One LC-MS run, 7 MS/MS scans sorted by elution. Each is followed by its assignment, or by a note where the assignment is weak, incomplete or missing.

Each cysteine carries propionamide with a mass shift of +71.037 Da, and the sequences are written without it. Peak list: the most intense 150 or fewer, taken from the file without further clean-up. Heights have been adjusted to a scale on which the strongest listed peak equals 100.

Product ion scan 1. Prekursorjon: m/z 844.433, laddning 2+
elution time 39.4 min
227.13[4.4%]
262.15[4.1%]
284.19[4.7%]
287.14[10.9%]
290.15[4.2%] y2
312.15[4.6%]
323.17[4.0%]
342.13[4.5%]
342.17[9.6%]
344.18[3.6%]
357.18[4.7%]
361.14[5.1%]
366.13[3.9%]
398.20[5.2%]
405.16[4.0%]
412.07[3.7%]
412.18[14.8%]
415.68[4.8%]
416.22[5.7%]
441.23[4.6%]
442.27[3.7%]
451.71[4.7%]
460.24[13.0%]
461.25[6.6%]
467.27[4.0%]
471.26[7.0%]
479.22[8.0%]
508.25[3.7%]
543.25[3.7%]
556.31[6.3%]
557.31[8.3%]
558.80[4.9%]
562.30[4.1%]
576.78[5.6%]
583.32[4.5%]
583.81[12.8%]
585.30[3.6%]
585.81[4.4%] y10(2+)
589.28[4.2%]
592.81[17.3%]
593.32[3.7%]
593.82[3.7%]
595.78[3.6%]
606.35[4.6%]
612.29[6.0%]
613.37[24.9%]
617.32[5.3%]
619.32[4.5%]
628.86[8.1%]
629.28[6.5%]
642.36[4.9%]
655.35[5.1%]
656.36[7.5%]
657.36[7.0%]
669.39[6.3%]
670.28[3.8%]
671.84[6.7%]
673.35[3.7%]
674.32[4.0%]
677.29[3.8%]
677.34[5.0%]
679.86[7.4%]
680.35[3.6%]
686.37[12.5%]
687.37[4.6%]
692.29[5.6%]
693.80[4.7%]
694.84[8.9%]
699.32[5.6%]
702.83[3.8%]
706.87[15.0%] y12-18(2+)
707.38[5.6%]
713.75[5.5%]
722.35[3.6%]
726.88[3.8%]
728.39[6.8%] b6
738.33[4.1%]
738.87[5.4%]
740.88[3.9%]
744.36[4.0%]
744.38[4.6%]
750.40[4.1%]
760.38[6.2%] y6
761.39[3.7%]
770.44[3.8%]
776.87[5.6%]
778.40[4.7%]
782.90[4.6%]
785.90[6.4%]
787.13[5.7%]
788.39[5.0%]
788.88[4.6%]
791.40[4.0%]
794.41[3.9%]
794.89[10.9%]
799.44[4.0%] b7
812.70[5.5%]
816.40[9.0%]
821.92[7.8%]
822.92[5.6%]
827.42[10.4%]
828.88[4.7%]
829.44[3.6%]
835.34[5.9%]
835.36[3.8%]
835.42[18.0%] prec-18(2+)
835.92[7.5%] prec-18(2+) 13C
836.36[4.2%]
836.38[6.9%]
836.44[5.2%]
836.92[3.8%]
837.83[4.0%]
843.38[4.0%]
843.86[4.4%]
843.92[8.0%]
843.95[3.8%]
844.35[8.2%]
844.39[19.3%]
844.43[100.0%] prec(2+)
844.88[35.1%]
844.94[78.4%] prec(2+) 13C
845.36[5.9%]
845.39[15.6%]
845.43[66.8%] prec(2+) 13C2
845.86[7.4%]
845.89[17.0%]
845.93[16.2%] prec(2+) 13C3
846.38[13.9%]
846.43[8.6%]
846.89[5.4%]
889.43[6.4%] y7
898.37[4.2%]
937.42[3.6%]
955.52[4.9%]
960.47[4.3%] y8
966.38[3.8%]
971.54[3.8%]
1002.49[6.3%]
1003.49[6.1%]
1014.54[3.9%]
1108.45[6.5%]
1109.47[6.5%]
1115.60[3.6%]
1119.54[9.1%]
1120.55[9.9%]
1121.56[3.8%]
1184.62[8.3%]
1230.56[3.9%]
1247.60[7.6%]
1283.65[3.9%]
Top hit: EKPYPIAEVEQ[+0.9840]LDR
Estimated confidence: 0.20
Could also be: VTEKDIWVQEPESK 0.20

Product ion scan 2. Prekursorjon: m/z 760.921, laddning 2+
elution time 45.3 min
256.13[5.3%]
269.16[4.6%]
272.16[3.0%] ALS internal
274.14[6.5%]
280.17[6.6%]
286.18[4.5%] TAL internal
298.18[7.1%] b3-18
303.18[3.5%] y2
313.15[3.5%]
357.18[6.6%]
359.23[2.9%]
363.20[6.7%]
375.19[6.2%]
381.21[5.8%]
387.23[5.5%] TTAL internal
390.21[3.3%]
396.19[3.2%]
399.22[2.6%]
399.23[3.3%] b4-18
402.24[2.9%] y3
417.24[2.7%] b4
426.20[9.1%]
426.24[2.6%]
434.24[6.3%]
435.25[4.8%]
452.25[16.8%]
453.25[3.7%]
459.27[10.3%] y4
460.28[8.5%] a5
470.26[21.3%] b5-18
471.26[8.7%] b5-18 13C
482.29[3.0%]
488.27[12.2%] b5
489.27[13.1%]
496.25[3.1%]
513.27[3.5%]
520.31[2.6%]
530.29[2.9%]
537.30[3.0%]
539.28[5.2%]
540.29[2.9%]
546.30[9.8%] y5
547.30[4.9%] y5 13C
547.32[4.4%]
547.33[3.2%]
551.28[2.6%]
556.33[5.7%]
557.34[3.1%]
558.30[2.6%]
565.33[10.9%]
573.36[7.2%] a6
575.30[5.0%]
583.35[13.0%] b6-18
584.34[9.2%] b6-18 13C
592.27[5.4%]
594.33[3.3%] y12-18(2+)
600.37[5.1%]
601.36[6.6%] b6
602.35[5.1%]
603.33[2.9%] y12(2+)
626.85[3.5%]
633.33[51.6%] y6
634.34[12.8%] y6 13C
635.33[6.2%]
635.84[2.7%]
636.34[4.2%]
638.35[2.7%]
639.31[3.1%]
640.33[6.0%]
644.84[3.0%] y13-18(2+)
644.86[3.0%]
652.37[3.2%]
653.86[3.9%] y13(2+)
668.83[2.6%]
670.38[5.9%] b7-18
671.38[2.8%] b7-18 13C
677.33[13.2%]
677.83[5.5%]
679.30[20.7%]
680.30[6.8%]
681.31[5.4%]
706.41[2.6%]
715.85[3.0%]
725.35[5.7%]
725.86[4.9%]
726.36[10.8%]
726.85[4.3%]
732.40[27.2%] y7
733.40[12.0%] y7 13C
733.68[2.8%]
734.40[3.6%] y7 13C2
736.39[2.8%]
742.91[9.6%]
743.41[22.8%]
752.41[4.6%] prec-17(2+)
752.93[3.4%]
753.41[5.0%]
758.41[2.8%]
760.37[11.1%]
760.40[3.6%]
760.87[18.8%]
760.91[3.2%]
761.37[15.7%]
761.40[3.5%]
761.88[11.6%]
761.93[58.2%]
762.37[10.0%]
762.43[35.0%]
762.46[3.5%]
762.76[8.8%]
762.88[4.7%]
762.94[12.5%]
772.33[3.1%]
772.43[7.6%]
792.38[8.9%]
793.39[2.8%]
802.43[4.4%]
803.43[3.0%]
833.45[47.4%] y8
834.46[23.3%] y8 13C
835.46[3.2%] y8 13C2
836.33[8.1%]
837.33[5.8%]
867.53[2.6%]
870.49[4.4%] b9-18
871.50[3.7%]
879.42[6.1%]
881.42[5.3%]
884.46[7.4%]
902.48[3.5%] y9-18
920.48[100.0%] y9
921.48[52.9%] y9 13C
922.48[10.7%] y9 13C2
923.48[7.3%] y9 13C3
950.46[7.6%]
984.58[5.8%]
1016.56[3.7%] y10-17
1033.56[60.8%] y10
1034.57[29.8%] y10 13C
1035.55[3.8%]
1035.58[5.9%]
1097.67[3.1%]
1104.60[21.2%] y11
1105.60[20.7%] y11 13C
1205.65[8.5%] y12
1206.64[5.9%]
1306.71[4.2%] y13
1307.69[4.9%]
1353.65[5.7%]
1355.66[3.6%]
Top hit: LTTTALSTVSSGVQR
Estimated confidence: 0.99

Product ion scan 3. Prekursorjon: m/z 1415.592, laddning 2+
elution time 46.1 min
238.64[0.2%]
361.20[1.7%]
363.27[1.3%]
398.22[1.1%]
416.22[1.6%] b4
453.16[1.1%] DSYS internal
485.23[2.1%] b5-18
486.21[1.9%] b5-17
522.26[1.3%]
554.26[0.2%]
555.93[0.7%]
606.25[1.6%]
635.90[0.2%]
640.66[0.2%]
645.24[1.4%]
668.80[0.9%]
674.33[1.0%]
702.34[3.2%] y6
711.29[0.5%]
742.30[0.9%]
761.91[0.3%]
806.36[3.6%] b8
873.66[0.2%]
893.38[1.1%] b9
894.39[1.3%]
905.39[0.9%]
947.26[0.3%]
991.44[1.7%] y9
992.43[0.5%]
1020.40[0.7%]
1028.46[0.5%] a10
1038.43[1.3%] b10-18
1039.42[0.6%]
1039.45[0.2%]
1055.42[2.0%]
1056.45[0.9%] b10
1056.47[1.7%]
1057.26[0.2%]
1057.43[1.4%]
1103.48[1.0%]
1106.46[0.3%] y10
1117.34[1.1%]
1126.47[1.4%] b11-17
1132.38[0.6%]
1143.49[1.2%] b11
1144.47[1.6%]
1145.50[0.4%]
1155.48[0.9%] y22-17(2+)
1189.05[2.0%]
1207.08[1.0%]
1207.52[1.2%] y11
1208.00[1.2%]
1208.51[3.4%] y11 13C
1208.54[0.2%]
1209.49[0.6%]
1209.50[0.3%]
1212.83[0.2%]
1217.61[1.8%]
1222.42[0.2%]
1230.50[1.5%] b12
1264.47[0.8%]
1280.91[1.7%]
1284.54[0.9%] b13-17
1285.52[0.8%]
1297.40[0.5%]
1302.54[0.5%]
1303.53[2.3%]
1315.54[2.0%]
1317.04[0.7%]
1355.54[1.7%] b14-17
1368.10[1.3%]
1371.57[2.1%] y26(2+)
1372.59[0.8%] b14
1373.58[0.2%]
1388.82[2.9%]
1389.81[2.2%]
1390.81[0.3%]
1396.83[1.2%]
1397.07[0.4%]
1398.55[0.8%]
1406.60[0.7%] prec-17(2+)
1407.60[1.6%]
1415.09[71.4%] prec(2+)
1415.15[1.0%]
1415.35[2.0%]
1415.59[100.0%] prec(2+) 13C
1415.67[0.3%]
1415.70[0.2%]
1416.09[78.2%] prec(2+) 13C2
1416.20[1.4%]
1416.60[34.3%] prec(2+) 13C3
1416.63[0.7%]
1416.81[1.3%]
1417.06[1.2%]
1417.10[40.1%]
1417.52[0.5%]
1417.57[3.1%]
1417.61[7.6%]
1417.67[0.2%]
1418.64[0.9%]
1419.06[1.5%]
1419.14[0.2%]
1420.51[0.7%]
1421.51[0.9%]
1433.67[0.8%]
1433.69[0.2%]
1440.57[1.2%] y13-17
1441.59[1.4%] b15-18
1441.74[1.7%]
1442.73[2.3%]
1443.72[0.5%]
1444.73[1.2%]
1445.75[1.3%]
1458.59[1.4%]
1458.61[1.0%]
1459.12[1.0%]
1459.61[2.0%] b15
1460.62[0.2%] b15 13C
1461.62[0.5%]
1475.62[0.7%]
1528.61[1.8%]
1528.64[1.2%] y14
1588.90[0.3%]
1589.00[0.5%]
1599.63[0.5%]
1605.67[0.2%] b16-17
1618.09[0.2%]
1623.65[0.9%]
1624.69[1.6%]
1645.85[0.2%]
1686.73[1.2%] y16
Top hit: SISQSSTDSYSSAASYTDSSDDEVSPR picked at isotope +1
Estimated confidence: 0.25

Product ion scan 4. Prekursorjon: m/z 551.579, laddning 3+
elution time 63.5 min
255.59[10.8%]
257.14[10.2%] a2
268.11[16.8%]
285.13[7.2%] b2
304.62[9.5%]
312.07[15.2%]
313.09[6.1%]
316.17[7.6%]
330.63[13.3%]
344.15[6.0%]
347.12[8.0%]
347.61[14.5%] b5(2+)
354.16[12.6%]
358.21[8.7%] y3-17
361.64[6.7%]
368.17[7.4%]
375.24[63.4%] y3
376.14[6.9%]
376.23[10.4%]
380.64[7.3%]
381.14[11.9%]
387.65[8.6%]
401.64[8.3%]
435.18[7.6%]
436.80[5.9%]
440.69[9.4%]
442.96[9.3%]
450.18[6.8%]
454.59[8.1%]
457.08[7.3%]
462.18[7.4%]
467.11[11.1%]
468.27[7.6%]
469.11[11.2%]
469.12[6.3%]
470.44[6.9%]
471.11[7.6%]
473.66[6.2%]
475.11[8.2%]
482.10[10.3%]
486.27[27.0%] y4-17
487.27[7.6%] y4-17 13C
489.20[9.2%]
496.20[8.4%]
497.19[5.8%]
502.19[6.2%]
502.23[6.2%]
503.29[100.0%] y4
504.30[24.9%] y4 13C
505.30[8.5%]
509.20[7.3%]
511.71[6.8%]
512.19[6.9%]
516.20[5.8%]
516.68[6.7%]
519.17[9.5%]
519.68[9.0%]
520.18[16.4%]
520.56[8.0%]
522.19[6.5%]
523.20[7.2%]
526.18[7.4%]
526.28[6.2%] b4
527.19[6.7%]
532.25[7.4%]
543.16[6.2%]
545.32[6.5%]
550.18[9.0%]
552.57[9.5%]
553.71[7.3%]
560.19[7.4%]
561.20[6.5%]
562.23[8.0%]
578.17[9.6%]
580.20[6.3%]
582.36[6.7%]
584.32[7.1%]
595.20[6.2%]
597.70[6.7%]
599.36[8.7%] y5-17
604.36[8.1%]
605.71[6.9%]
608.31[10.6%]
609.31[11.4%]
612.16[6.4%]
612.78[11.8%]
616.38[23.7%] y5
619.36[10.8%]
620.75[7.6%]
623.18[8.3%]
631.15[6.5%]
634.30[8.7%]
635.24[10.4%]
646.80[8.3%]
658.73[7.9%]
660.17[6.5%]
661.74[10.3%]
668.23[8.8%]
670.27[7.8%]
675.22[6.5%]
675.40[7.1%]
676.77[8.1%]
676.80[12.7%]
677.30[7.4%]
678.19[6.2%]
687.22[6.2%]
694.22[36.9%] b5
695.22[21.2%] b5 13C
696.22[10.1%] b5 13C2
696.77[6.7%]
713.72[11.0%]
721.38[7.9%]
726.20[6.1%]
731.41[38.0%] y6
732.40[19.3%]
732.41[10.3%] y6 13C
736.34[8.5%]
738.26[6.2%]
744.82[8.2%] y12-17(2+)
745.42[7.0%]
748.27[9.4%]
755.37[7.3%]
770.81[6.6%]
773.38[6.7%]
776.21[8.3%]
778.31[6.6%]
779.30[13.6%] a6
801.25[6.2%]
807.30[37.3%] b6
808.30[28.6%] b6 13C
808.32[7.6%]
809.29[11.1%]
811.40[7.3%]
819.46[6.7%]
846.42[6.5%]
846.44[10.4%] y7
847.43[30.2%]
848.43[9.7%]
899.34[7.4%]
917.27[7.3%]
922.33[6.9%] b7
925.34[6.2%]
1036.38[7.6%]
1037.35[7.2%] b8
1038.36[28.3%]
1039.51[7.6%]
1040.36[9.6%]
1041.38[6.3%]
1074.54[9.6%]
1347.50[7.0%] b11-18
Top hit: FHQLDIDDLQSIR plus an iron(III) ion in place of three protons (+52.911 Da), site not determined
Estimated confidence: 0.90

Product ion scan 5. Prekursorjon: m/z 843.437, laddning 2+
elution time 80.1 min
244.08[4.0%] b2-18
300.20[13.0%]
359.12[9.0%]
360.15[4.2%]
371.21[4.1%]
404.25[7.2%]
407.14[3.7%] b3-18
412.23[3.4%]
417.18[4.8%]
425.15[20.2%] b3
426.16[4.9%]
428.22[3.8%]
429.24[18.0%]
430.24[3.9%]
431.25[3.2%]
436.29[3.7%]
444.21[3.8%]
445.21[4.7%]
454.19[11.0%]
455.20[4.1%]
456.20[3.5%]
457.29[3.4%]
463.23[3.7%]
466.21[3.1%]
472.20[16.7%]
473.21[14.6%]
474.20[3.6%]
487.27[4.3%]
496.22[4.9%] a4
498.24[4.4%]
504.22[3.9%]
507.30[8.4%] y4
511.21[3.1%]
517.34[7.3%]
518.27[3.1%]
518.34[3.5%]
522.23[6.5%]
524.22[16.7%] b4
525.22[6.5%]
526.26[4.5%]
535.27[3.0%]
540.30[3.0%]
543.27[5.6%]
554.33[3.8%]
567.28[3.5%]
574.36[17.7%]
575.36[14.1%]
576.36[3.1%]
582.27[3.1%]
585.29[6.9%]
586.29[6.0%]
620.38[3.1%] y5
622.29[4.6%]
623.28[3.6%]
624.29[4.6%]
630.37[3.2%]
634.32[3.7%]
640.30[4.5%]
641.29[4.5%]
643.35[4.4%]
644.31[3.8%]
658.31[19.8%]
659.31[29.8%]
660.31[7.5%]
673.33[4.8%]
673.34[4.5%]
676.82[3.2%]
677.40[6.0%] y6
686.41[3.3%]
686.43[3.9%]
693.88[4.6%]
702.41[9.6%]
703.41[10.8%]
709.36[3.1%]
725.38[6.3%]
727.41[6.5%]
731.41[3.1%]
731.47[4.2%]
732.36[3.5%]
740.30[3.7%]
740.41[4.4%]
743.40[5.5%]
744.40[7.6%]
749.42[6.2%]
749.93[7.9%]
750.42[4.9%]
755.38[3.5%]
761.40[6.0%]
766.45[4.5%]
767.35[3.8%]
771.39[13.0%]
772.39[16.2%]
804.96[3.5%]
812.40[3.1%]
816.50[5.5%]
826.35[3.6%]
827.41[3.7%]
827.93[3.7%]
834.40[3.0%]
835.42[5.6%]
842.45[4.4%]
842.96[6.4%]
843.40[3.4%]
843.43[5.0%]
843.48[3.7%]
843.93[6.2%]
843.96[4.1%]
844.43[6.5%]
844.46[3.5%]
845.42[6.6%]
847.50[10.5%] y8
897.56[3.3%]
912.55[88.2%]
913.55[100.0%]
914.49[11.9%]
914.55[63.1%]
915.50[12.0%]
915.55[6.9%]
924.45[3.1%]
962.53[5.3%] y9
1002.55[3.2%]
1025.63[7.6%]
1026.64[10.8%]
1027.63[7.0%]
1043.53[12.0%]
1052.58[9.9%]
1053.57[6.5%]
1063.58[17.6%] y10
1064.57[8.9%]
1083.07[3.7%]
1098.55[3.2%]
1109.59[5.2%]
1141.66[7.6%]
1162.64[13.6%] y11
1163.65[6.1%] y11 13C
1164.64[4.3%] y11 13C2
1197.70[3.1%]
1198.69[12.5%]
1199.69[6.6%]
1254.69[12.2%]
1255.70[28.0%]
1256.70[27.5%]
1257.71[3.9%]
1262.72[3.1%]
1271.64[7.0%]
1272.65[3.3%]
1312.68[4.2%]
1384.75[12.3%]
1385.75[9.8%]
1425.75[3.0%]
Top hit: CSYVVTN[+0.9840]GLGINVFK
Estimated confidence: 0.90

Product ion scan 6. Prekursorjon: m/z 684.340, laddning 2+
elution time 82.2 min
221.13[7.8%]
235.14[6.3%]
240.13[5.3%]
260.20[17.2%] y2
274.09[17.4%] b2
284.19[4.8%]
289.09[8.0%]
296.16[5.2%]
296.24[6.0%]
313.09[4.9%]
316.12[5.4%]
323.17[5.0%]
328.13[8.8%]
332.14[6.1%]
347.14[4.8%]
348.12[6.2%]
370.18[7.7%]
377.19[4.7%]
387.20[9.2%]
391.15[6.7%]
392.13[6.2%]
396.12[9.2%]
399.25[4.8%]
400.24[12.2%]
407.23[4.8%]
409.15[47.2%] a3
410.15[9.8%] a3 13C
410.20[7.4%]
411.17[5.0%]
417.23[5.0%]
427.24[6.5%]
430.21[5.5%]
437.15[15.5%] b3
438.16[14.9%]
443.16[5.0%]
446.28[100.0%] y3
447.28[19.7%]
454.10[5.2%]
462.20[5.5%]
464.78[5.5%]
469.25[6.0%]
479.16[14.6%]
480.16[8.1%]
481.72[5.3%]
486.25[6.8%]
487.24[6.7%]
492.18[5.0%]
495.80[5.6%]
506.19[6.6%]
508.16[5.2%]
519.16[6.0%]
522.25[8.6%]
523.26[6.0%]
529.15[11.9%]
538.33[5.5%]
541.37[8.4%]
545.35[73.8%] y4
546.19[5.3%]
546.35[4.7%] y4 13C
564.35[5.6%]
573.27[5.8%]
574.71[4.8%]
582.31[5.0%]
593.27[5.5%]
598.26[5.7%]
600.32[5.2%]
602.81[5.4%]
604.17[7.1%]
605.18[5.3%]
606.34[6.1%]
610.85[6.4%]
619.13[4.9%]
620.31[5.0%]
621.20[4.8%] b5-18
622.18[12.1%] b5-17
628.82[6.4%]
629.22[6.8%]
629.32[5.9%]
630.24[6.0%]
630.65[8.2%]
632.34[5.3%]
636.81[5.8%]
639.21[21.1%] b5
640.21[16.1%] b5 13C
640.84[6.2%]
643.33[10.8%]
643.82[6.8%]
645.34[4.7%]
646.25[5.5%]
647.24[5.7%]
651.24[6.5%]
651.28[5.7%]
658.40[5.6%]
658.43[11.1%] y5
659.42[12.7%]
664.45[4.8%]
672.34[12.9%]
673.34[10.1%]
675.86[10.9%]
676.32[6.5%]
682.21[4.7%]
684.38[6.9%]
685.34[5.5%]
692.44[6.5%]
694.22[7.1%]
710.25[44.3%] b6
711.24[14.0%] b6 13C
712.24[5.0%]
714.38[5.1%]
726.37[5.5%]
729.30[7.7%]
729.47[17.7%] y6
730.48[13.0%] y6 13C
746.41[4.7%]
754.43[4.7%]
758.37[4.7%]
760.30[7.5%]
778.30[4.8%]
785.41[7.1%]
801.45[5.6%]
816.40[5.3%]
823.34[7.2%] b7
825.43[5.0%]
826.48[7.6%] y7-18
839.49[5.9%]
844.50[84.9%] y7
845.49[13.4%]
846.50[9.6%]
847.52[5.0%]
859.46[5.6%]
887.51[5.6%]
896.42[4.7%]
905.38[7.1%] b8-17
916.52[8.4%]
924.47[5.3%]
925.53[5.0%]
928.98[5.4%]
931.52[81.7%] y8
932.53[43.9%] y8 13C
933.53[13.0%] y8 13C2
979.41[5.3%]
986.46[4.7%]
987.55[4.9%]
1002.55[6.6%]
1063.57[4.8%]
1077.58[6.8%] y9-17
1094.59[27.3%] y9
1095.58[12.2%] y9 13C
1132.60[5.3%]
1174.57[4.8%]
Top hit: [+27.9949]-MNYSDAIVWLK
Estimated confidence: 0.90

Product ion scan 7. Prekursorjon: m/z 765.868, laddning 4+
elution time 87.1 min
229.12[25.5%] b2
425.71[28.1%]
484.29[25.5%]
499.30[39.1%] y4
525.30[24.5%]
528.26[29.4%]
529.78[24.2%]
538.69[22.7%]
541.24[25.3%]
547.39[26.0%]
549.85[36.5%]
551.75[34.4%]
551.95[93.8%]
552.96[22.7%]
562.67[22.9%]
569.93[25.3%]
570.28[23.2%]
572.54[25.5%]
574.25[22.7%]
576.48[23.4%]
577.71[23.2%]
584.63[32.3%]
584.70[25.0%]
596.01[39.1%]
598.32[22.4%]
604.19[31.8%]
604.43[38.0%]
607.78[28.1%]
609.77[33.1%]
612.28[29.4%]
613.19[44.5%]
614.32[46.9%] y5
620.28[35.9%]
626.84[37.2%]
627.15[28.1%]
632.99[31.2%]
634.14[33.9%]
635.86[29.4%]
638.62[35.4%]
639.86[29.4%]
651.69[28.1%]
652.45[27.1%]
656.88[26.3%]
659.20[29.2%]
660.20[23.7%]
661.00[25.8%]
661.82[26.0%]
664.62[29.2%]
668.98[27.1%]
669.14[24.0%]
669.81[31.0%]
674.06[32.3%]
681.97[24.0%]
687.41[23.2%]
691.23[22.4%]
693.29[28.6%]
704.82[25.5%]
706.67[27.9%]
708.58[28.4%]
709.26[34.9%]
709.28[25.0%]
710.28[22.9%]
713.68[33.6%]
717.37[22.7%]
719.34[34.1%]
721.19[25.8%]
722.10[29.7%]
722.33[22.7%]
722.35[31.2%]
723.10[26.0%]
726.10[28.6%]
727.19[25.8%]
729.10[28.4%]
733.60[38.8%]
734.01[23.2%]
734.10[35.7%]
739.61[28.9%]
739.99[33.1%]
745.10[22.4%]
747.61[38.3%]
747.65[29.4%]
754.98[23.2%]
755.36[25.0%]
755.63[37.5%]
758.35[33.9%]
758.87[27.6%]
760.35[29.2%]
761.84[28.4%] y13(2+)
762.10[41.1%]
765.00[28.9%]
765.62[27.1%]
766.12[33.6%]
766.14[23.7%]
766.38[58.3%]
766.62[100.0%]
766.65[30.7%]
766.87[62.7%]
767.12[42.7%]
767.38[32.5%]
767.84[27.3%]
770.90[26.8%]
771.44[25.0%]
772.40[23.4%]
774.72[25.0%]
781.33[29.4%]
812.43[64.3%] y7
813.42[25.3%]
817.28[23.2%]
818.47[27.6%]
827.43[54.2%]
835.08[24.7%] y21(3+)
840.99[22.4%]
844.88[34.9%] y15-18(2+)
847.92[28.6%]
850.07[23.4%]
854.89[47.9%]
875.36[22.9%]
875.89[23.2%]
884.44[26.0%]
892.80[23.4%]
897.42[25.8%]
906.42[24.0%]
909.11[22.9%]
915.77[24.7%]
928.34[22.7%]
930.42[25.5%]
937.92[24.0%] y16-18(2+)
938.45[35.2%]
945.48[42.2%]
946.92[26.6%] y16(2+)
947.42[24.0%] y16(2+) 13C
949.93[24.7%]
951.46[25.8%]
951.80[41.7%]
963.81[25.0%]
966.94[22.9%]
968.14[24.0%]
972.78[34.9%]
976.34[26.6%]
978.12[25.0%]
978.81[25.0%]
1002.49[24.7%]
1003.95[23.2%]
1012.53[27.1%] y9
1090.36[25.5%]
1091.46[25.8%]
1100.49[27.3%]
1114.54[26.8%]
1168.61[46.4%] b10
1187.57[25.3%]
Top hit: VELSEQQLQLWPSDVDKLSPTDNLPR and an iron(III) ion in place of three protons (+52.911 Da), position not fixed by the fragments
Estimated confidence: 0.40

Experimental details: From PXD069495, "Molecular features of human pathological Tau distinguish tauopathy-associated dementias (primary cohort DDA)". organism=Homo sapiens. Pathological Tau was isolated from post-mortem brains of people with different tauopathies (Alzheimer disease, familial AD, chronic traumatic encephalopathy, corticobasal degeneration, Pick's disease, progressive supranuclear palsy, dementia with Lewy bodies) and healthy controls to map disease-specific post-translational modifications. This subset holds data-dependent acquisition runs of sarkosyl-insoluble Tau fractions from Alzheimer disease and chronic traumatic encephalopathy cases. Sample details: material: cerebral cortex; clinical group: chronic traumatic encephalopathy; extract: sarkosyl-insoluble fraction. The protease here was trypsin. Data acquired on timsTOF Pro.